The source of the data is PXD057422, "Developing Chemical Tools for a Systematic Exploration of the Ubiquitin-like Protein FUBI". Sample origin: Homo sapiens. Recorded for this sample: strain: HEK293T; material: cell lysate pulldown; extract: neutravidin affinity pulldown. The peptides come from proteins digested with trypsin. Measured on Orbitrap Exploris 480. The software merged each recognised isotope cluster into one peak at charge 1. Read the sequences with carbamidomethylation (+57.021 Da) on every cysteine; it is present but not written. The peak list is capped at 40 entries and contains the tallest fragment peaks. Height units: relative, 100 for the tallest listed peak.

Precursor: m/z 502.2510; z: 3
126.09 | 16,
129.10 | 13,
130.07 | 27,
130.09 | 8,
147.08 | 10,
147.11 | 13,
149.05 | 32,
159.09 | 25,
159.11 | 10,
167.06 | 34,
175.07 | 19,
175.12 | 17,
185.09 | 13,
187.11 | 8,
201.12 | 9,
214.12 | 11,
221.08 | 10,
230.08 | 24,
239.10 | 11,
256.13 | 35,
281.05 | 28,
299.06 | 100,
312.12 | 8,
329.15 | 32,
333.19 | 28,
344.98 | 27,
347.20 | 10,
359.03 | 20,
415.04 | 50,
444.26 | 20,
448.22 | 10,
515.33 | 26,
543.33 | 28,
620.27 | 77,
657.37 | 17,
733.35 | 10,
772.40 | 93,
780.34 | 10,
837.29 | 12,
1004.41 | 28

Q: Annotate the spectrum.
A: 147.11: y1; 333.19: y2; 448.22: y3; 620.27: y5; 733.35: y6; 444.26: b4; 543.33: b5; 657.37: b6; 772.40: b7; 129.10: y1-18; 130.09: y1-17; 214.12: b4-17^2; 515.33: a5; 329.15: internal VND; 159.09: imm. W

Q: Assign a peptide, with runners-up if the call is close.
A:
1. LRSSVNDIGDDWK (confidence 99%)

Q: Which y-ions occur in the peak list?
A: y1, y2, y3, y5 and y6.

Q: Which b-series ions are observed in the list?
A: b4, b5, b6 and b7.